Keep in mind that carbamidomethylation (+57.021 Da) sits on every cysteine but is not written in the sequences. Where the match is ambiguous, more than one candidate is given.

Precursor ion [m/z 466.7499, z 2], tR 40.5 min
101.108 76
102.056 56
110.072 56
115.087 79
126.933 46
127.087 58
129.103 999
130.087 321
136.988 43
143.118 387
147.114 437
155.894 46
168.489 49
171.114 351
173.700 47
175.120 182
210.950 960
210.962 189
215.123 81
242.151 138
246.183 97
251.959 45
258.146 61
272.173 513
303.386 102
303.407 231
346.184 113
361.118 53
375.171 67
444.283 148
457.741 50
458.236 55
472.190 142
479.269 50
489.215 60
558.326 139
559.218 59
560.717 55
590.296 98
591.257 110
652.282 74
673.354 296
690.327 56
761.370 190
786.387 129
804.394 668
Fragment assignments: 129.10 = y1-H2O | 804.39 = y7 | 147.11 = y1 | 130.09 = y1-NH3 | 673.35 = y6 | 444.28 = y4 | 472.19 = b4-NH3 | 558.33 = y5 | 786.39 = b7 | 246.18 = y2 | 101.11 = a1 | 375.17 = b3 | 489.22 = b4 | 458.24 = prec-NH3++ | 361.12 = internal MDN | 457.74 = prec-H2O++
ID: KMDNPTVK
How sure: 99%
Runners-up: none found
Formula: C39H69N11O13S
Theoretical neutral mass: 931.4797 Da
Precursor mass error: +5.9 ppm
Share of listed intensity explained: 45%
Backbone bonds with an ion: 6 of 7
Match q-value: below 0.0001
Source protein: Glycerol-3-phosphate dehydrogenase (Gpo1, Q7K569)
Precursor neutral mass: 931.485 Da

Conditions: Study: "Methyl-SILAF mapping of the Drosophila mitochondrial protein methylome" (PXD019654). The sample was prepared from Drosophila melanogaster. The sample was digested using trypsin. Which fragmentation method? HCD.